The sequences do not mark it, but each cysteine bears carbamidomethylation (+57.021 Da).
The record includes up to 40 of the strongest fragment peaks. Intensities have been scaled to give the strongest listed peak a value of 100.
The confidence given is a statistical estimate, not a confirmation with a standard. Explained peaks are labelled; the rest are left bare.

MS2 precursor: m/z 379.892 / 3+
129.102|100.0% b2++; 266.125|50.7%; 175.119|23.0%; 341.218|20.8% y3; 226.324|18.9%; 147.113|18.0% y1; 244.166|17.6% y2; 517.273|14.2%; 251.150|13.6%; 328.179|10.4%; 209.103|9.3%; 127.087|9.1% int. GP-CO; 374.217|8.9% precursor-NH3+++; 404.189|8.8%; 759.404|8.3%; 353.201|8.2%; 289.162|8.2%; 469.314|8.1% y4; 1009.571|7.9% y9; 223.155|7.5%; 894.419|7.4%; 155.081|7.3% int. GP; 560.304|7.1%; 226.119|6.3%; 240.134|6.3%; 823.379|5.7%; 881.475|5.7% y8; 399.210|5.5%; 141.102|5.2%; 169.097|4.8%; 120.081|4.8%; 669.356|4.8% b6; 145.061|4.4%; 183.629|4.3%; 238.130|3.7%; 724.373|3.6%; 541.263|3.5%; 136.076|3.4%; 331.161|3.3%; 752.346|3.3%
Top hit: KKGPEEKPPK (firm)
Modified residues: none
Elemental formula: C51H88N14O15
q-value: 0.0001
Source protein: PC4 and SFRS1-interacting protein (Psip1, Q812D1)
Species: Rattus norvegicus

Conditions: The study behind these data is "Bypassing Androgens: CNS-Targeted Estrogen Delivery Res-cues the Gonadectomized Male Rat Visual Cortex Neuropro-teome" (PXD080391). This one is from Rattus norvegicus. Conditions of this sample: strain: Brown Norway; material: visual cortex. Digestion was done with trypsin. Instrument of acquisition: Orbitrap Exploris 480.